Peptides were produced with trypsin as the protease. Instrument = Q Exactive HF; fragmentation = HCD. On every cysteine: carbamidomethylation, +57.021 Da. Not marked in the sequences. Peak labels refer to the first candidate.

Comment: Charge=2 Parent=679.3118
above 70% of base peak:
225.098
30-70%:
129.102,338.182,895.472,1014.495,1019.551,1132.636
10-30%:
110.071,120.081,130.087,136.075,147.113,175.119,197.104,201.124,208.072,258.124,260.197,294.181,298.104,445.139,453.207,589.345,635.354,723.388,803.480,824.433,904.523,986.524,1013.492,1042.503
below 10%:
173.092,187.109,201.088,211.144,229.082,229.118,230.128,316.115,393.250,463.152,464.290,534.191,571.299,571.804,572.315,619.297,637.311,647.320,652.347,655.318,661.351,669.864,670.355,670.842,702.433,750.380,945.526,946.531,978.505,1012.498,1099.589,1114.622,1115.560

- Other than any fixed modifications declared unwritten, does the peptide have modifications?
  Yes, this peptide has acetylation on the N-terminus and oxidation on M4.

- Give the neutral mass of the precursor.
  Neutral mass = 2 × (m/z − 1.00728) = 1356.609 Da.

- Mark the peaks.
  120.081: imm(F) | 129.102: y1-H2O | 130.087: y1-NH3 | 147.113: y1 | 201.088: a2 | 229.082: b2 | 294.181: y2 | 298.104: b3-H2O | 316.115: b3 | 393.250: y3 | 445.139: b4-H2O | 463.152: b4 | 464.290: y4 | 534.191: b5 | 723.388: y6 | 824.433: y7 | 895.472: y8 | 978.505: y9-CH4SO | 1042.503: y9

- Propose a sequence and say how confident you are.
  (ac)-ADSM(ox)ATCVAVFK
Confidence: very strong, 99%